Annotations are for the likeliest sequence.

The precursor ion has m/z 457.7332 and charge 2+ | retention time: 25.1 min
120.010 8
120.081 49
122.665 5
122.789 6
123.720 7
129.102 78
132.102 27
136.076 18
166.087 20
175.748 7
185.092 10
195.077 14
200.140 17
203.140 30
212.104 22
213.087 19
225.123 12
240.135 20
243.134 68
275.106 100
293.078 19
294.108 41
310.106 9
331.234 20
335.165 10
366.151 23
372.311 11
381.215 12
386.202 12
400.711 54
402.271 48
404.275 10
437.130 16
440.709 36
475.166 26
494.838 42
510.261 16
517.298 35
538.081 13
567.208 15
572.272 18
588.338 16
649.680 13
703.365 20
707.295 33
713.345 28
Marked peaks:
| m/z | ion |
|---|---|
| 132.10 | y1 |
| 203.14 | y2 |
| 331.23 | y3 |
| 402.27 | y4 |
| 517.30 | y5 |
| 588.34 | y6 |
| 703.37 | y7 |
| 400.71 | y8^2 |
| 212.10 | b2 |
| 195.08 | b2-NH3 |
| 310.11 | b3-NH3 |
| 567.21 | b6-NH3 |
| 386.20 | int ADAK |
Candidate: NPDADAKAL (confident)
PTMs: none
Molecular formula: C38H63N11O15
Bonds covered: 8 of 8
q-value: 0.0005
Protein match: Annexin A6 (ANXA6, P08133)
Residues: 364-372
Taxon: Homo sapiens
Residues the ladder does not order: none

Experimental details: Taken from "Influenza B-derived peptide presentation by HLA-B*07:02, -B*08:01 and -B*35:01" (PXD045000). The specimen is from Homo sapiens. Undigested sample; no protease applied. The data come from Q Exactive.